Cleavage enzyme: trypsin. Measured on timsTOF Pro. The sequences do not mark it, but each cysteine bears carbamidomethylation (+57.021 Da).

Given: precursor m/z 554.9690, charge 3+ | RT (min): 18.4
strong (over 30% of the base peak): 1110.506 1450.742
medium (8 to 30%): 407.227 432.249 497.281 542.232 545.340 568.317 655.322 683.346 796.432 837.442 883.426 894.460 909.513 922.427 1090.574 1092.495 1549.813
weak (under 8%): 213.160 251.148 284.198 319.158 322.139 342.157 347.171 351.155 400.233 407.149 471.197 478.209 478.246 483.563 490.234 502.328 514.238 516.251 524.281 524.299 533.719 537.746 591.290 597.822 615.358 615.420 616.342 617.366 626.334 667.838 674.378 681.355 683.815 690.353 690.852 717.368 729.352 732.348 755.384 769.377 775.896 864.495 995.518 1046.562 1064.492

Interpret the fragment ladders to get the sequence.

Taking the precursor at m/z 554.9690 with its charge of 3+, we get a neutral mass of 1661.885 Da.

Stepping through the y ions from the C-terminus, beginning from water plus a proton (19.018):
y(n) 400.233: +381.215 = a gap, left open
y(n) 497.281: +97.048 = P
y(n) 568.317: +71.036 = A
y(n) 683.346: +115.029 = D
y(n) 796.432: +113.086 = L/I
y(n) 909.513: +113.081 = L/I
y(n) 1046.562: +137.049 = H
y(n) 1450.742: +404.180 = a gap, left open
y(n) 1549.813: +99.071 = V
From the final y ion to the full peptide (MH+): 113.08 = L/I

b series, read from the N-terminus, starting from a proton (1.007):
b2 213.160: +212.153 = a gap that may be L/I + V (this step gives no order)
b3 284.198: +71.038 = A

From b 284.198, y 1046.562 and the neutral mass: 333.14 = a gap that may be F + W (this step gives no order)

Putting the steps together: LVA[333.14]HLLDAP[381.215]. This is not a full sequence. L is written for L/I.

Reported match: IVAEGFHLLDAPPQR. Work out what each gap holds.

The gap of 333.14 is EGF, calculated 333.132.
The gap of 381.215 is PQR, calculated 381.212.
Total: 1661.889 Da calculated, 1661.885 Da from the precursor.

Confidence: high, 99%
Fragment assignments: 1450.742 (y13) | 568.317 (y5) | 796.432 (y7) | 683.346 (y6) | 1549.813 (y14) | 497.281 (y4) | 909.513 (y8) | 690.852 (y12++ 13C) | 690.353 (y12++) | 400.233 (y3) | 471.197 (internal EGFH) | 717.368 (y13-NH3++) | 284.198 (b3) | 1046.562 (y9) | 213.160 (b2) | 681.355 (y12-H2O++) | 342.157 (internal GFH)